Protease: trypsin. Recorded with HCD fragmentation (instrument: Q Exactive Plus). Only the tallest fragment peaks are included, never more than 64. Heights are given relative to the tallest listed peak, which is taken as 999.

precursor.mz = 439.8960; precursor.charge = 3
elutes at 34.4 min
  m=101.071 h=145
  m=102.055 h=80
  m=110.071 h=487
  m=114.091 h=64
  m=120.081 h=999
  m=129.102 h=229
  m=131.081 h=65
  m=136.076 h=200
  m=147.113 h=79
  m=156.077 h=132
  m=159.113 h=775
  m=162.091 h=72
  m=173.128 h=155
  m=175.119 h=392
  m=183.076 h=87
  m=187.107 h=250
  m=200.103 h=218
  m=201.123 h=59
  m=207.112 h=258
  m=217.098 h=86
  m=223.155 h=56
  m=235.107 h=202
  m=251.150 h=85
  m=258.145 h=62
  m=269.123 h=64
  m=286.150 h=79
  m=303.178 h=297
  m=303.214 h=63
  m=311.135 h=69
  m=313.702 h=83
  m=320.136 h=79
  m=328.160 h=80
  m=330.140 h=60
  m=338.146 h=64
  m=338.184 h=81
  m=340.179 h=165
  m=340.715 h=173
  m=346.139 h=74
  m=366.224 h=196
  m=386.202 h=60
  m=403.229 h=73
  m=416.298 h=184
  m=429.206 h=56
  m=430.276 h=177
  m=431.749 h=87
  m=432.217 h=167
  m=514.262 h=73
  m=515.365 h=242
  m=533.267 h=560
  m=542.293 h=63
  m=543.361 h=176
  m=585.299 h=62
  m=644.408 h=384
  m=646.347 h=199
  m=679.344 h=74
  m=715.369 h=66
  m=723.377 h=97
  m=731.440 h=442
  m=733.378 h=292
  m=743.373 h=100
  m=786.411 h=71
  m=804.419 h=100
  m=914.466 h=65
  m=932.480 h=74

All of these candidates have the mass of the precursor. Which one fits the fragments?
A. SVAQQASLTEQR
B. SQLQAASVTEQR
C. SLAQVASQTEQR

Candidate A.

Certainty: 99%
Peak assignments:
101.071,imm. Q
102.055,imm. E
159.113,a2+
175.119,y1+
187.107,b2+
258.145,b3+
286.150,y2-NH3+
303.178,y2+
328.160,int. AQQ
386.202,b4+
432.217,y3+
514.262,b5+
533.267,y4+
585.299,b6+
646.347,y5+
715.369,y6-H2O+
733.378,y6+
786.411,y7-H2O+
804.419,y7+
914.466,y8-H2O+
932.480,y8+
Probably mixed in: FSEVLKR (2+, m/z 439.76): b2+ 235.107, y2+ 303.214, y3+ 416.298, y4+ 515.365, y5+ 644.408, y6+ 731.440